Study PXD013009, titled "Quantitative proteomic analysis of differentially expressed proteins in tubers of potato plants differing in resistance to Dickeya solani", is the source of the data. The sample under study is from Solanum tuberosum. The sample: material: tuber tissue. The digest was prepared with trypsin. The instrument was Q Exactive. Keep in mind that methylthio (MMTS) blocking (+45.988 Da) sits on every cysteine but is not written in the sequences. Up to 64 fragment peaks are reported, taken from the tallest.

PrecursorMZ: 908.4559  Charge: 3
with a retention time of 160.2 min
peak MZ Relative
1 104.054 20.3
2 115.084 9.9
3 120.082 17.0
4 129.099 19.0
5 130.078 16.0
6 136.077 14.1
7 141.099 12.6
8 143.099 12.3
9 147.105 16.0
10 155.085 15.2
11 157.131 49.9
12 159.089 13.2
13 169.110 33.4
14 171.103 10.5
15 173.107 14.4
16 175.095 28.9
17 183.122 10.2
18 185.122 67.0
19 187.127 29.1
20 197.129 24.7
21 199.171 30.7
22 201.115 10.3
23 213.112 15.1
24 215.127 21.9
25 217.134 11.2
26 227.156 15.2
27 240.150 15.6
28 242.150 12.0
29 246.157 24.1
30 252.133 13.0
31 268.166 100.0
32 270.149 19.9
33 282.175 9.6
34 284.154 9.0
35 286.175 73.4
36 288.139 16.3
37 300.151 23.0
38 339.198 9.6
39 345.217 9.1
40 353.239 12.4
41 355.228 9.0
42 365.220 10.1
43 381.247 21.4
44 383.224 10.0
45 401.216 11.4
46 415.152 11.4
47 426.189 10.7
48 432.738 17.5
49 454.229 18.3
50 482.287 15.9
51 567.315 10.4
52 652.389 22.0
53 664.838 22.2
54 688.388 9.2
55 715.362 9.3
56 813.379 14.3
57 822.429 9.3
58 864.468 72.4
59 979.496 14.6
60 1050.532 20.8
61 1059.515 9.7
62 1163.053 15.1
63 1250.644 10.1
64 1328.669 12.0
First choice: AITLPGIGEIMDMMTVADPDAVHAVR, 0.90
Modifications: none | Calculated monoisotopic mass: 2722.3492 Da | Error: -1.2 ppm | Matched intensity: 38% | From protein: Peptidase M1 alanyl aminopeptidase C-terminal domain-containing protein (KY290_026966, A0ABQ7UZZ9) | Residues: 175-200 | Species: Solanum tuberosum | Neutral mass: 2722.346 Da | Order taken from the database: A1-T3, P5-M14, T15-V16, P19-D20, A21-V22, H23-R26
Annotated peaks:
268.17 → b3-H2O
286.18 → b3
864.47 → y8
157.13 → a2
652.39 → y6
381.25 → b4-H2O
1050.53 → y10
104.05 → imm M
454.23 → int. PGIGE
432.74 → y8^2+
482.29 → y4
1163.05 → y22^2+
979.50 → y9
567.32 → int. PGIGEI
1250.64 → y12